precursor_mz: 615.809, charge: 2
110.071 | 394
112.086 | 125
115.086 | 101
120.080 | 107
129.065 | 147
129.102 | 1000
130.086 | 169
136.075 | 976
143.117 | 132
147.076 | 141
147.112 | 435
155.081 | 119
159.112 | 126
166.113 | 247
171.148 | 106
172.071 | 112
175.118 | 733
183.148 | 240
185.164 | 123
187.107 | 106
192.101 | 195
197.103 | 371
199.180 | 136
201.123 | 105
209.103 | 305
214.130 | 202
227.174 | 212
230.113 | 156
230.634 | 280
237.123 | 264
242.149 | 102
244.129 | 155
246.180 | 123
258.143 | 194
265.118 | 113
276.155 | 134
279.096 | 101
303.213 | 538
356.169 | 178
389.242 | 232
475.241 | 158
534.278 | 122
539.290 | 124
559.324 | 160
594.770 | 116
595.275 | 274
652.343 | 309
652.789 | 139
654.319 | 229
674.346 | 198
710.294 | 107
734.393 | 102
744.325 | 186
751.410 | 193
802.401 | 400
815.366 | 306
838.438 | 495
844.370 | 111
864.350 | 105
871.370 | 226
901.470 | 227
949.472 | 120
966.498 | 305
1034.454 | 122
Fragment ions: imm. R-NH3 = 112.086; b2 = 172.071; y1 = 175.118; y5 = 559.324; y6 = 674.346; y7 = 802.401; y8 = 901.470
Suggested sequence: GNGTVQDAVVDR
Probability: 0.85
Runners-up: none in contention
Modifications: none
Formula: C49H83N17O20
Theoretical neutral mass: 1229.6000 Da
Bond coverage: 6 of 11
Peptide ends: one end was not made by the enzyme
Order taken from the database: G1-N2, G3-T4, A8-D11

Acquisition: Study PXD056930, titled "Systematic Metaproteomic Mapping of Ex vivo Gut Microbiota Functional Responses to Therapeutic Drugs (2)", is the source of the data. The proteins had been digested by trypsin. The instrument in this experiment was Orbitrap Exploris 480; ions were fragmented by HCD.